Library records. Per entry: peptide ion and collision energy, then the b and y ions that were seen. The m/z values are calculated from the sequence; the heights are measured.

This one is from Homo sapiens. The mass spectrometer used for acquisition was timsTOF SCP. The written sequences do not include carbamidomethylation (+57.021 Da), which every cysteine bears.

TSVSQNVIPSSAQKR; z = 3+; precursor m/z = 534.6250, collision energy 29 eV
387.217	58	y7++
589.342	38	y5
617.289	22	b6
657.860	63	y12++
707.394	100	y13++
716.357	60	b7
773.426	14	y7
886.510	40	y8

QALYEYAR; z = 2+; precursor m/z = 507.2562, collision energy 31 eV
246.156	35	y2
313.187	43	b3
409.219	100	y3
538.262	98	y4
701.325	100	y5
814.409	68	y6
885.446	26	y7

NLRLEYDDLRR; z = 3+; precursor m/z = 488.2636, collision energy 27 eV
222.656	86	y3++
280.169	90	y4++
384.235	46	b3
419.214	77	y6++
483.736	90	y7++
497.319	42	b4
540.278	65	y8++
559.331	100	y4
626.362	60	b5
644.836	85	b10++
837.421	53	y6
904.452	40	b7
1019.479	58	b8

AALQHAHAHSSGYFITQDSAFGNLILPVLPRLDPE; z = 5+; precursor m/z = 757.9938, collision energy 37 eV
518.295	63	y9++
521.283	70	b5
556.273	71	b11++
666.316	55	b13++
726.378	47	y6
729.379	36	b7
739.850	44	b14++
796.392	55	b15++
800.416	50	b8
839.462	85	y7
846.916	6	b16++
937.475	67	b9
938.531	26	y8
968.458	33	b18++
1035.583	100	y9
1047.493	57	b20++
1425.240	6	y26++

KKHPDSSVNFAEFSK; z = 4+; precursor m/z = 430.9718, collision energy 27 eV
257.197	88	b2
381.213	42	y3
390.704	80	b7++
394.256	93	b3
440.238	45	b8++
491.309	35	b4
497.259	68	b9++
510.256	100	y4
581.293	52	y5
728.361	29	y6
780.400	37	b7
993.511	51	b9

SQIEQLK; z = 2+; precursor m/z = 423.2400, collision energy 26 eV
216.098	30	b2
260.197	40	y2
388.255	48	y3
458.225	24	b4
517.298	100	y4
630.382	67	y5
758.441	20	y6

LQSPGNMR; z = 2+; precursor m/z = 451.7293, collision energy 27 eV
242.150	38	b2
329.182	12	b3
420.202	34	y3
477.224	21	y4
574.277	100	y5
661.309	54	y6
789.367	14	y7

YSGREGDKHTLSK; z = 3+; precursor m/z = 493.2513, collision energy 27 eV
357.219	100	y6++
447.209	82	b8++
515.739	90	b9++
585.336	47	y5
614.326	61	y11++
622.805	70	b11++
657.842	94	y12++
666.321	55	b12++
765.316	32	b7
893.411	58	b8
1014.521	25	y9

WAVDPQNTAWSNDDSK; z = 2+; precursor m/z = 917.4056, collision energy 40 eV
258.124	73	b2
349.172	65	y3
357.192	100	b3
464.199	32	y4
472.219	93	b4
569.272	34	b5
578.242	39	y5
665.274	20	y6
697.330	18	b6
811.373	41	b7
851.353	9	y7
912.421	12	b8
922.390	15	y8
983.458	29	b9
1023.438	22	y9
1169.537	14	b10
1265.539	28	y11
1362.592	41	y12

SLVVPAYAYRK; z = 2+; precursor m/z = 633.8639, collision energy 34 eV
300.192	61	b3
399.260	22	b4
466.277	75	y3
537.314	100	y4
700.378	32	y5
771.415	88	y6
868.468	73	y7
967.536	79	y8
1066.604	45	y9

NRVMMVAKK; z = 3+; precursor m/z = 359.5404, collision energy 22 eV
271.151	75	b2
346.245	100	y3
370.220	50	b3
445.313	69	y4
501.260	94	b4
576.354	60	y5
632.301	29	b5

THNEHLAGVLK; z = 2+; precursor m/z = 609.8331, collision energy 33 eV
239.114	54	b2
260.197	100	y2
353.157	60	b3
416.287	40	y4
482.199	76	b4
487.324	75	y5
619.258	66	b5
732.342	55	b6
737.467	66	y7
803.379	79	b7
860.401	50	b8
866.509	27	y8
959.469	53	b9
980.552	36	y9